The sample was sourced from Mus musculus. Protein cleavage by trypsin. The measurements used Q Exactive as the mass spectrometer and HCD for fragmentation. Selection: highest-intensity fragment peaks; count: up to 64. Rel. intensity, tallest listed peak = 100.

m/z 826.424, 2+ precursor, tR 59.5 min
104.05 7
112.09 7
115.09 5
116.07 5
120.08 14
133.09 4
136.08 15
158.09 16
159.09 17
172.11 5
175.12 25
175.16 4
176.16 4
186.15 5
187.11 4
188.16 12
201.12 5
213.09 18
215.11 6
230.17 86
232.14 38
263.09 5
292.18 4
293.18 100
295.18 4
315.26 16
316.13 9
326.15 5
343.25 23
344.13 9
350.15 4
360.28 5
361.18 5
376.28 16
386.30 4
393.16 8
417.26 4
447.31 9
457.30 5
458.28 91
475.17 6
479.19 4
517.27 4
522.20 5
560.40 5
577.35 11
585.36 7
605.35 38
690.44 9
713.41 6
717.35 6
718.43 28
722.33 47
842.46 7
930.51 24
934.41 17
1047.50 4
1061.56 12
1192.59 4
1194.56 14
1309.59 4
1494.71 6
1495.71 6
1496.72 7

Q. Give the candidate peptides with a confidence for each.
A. (tmt)-LDFLPDMMVEGR
Conf.: 0.99

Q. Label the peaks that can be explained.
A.
b2 458.28
whole tag 230.17
y6 722.33
y2 232.14
b3 605.35
b4 718.43
y1 175.12
b6 930.51
b1 343.25
PD internal 213.09
y8 934.41
a1 315.26
y1-17 158.09
immonium F 120.08
y10 1194.56
b7 1061.56
a3 577.35
a4 690.44
PDM internal 344.13
immonium R-17 112.09
immonium M 104.05
y2-17 215.11
PDMM internal 475.17
y3 361.18
MM internal 263.09
y11 1309.59
y9 1047.50
b8 1192.59

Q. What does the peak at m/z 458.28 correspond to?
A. The peak at m/z 458.28 comes from b2, that is, the first 2 residues (LD), charge 1+.

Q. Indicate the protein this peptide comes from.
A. CUGBP, Elav-like family member 2 (Celf2, A0AAA9WVX7), residues 7 to 18.